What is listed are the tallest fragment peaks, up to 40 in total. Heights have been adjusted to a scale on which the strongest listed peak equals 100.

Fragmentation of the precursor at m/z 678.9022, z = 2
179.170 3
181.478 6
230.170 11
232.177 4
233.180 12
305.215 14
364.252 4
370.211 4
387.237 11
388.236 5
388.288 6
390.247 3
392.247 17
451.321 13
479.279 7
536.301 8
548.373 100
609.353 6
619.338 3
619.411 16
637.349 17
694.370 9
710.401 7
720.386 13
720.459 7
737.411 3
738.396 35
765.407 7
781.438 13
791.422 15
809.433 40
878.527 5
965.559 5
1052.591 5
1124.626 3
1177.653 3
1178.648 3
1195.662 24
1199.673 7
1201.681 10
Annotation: 451.321 -> y1 +K(+304.21), 548.373 -> y2 +P, 619.411 -> y3 +A, 720.459 -> y4 +T, 878.527 -> y6 +GT, 965.559 -> y7 +S, 392.247 -> b1 +(+304.21)-S, 479.279 -> b2 +S, 536.301 -> b3 +G, 637.349 -> b4 +T, 738.396 -> b5 +T, 809.433 -> b6 +A, 619.338 -> b4-H2O, 720.386 -> b5-H2O, 791.422 -> b6-H2O, 364.252 -> a1, 609.353 -> a4, 710.401 -> a5, 781.438 -> a6, 305.215 -> cleaved tag
Matches:
1. (+304.21)-SSGTTAPK(+304.21) (confident)
Mods: a TMTpro tag on the N-terminus and a TMTpro tag on K8; Formula: C46[13C]14H103N11[15N]4O19; Calculated monoisotopic mass: 1355.7906 Da; Error: -0.5 ppm; Matched intensity: 71%; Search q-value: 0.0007; From protein: NADH dehydrogenase [ubiquinone] flavoprotein 1, mitochondrial (Ndufv1, Q91YT0); Location: 21-28; Termini: one end was not made by the enzyme

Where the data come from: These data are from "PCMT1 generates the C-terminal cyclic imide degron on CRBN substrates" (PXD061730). The study covers Homo sapiens and Mus musculus. Recorded for this sample: run type: fraction series; material: hippocampus; tmt channels: wild type and Crbn knockout mice (4 each); fraction: 7. Proteolysis: trypsin. Spectra were acquired by HCD fragmentation; the instrument was Orbitrap Eclipse.